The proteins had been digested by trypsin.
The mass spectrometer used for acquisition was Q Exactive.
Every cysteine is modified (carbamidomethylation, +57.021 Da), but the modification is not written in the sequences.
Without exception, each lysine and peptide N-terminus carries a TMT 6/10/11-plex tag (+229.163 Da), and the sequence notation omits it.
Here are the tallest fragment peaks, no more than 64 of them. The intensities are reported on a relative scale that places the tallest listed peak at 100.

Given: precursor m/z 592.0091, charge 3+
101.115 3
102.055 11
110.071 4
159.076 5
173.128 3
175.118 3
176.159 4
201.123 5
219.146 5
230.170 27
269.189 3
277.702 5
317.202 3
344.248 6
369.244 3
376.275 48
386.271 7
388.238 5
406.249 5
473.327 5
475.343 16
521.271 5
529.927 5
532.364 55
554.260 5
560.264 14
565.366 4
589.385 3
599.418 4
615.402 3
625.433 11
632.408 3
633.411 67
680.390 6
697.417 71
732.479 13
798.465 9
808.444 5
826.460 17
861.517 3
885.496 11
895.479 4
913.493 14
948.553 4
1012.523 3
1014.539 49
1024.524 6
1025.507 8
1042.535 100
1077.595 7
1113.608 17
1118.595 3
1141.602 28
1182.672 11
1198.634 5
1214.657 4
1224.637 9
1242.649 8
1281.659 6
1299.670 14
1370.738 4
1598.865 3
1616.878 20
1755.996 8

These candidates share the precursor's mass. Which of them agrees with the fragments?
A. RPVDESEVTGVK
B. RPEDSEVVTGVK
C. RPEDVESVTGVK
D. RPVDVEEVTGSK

RPVDESEVTGVK, choice A. Matched b and y ions stand at 16 for A, 10 for B, 12 for C and 4 for D.

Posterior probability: 99%
What each peak is: immonium E = 102.055; internal-TG = 159.076; internal-VT-28 = 173.128; internal-VT = 201.123; intact tag = 230.170; y(1) = 376.275; b(1) = 386.271; y(2) = 475.343; y(3) = 532.364; b(3)-17 = 565.366; y(4)-18 = 615.402; y(4) = 633.411; b(4)-17 = 680.390; b(4) = 697.417; y(5) = 732.479; a(5) = 798.465; b(5)-18 = 808.444; b(5) = 826.460; y(6) = 861.517; a(6) = 885.496; b(6)-18 = 895.479; b(6) = 913.493; y(7) = 948.553; a(7) = 1014.539; b(7)-18 = 1024.524; b(7)-17 = 1025.507; b(7) = 1042.535; y(8) = 1077.595; a(8) = 1113.608; b(8) = 1141.602; a(9) = 1214.657; b(9)-18 = 1224.637; b(9) = 1242.649; b(10)-18 = 1281.659; b(10) = 1299.670; y(11)-18 = 1370.738